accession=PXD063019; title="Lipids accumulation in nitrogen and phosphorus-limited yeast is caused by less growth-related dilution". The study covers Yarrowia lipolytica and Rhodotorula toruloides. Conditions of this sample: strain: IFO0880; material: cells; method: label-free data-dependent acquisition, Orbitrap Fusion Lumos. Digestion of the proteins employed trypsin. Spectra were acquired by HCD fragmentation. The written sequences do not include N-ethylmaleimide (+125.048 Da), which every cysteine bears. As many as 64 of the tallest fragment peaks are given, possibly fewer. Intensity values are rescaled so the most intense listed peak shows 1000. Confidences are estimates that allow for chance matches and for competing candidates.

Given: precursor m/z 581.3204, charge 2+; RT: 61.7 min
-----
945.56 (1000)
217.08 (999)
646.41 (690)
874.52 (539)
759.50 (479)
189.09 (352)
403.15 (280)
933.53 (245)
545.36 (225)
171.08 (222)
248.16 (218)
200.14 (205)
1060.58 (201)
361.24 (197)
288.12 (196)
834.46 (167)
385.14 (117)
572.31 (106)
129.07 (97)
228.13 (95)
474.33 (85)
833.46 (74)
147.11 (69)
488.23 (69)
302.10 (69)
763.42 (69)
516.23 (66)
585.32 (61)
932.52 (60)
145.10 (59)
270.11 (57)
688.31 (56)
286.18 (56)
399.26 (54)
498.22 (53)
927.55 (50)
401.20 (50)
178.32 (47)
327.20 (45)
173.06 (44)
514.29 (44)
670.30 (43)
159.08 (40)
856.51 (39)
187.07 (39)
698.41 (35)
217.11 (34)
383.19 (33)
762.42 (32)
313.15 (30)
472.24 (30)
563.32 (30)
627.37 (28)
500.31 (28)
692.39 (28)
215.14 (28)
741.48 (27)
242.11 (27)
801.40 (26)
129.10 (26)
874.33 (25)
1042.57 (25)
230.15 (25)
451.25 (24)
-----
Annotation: 147.11 [y1+]; 248.16 [y2+]; 361.24 [y3+]; 474.33 [y4+]; 545.36 [y5+]; 646.41 [y6+]; 759.50 [y7+]; 874.52 [y8+]; 945.56 [y9+]; 1060.58 [y10+]; 217.08 [b2+]; 288.12 [b3+]; 403.15 [b4+]; 516.23 [b5+]; 688.31 [b7+]; 801.40 [b8+]; 129.10 [y1-H2O+]; 230.15 [y2-H2O+]; 741.48 [y7-H2O+]; 856.51 [y8-H2O+]; 927.55 [y9-H2O+]; 1042.57 [y10-H2O+]; 270.11 [b3-H2O+]; 385.14 [b4-H2O+]; 498.22 [b5-H2O+]; 670.30 [b7-H2O+]; 189.09 [a2+]; 488.23 [a5+]; 572.31 [prec-H2O++]; 159.08 [int. DA-CO]; 187.07 [int. DA]; 215.14 [int. LT]; 286.18 [int. LTA]; 302.10 [int. DAD]; 399.26 [int. LTAI]; 401.20 [int. ADLT]
Sequence: TDADLTAIITK [0.99]
PTMs: none | Precursor mass error: -2.3 ppm | Intensity explained: 78% | Bond coverage: 10 of 10 | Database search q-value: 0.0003
Likely co-fragmented peptide: NIVAAQLGAFR [z=2] - 228.13 [b2+]; 327.20 [b3+]; 762.42 [y7+]; 833.46 [y8+]; 932.52 [y9+]